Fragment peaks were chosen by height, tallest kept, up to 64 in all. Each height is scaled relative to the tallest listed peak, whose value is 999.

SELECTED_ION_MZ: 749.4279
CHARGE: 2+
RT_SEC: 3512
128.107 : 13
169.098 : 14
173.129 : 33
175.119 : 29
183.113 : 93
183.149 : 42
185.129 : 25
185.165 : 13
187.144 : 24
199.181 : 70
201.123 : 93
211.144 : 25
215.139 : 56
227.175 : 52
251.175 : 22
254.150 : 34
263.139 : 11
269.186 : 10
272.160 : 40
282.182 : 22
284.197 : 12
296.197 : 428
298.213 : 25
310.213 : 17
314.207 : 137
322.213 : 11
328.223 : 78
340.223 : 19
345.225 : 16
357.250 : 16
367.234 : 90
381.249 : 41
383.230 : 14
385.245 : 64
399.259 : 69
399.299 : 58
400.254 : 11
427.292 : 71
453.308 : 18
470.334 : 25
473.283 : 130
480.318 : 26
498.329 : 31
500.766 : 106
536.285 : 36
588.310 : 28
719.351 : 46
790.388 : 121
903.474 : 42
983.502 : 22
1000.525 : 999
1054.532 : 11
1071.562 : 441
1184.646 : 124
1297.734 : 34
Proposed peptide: VTLIAPIAMDQGLR (confident, 99%)
Modifications: none | Error: +1.8 ppm | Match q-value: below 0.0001 | Order taken from the database: V1-T2, G12-L13
Assigned peaks:
* 175.12 = y1
* 345.23 = y3
* 473.28 = y4
* 588.31 = y5
* 719.35 = y6
* 790.39 = y7
* 903.47 = y8
* 1000.53 = y9
* 500.77 = y9^2
* 1071.56 = y10
* 536.29 = y10^2
* 1184.65 = y11
* 1297.73 = y12
* 201.12 = b2
* 314.21 = b3
* 427.29 = b4
* 498.33 = b5
* 983.50 = y9-17
* 1054.53 = y10-17
* 183.11 = b2-18
* 296.20 = b3-18
* 480.32 = b5-18
* 173.13 = a2
* 399.30 = a4
* 470.33 = a5
* 169.10 = int AP
* 183.15 = int PI-28
* 185.13 = int IA
* 187.14 = int TL-28
* 199.18 = int LI-28
* 211.14 = int PI
* 215.14 = int TL
* 227.18 = int LI
* 282.18 = int IAP
* 298.21 = int LIA
* 310.21 = int TLI-18
* 328.22 = int TLI
* 399.26 = int TLIA

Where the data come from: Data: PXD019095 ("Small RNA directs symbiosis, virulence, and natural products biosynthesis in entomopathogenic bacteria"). The analysed material came from Photorhabdus laumondii. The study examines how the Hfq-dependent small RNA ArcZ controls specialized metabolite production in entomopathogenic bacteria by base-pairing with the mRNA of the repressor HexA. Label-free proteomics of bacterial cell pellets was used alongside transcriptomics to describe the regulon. Peptides were generated by digestion with trypsin. Acquired on Q Exactive.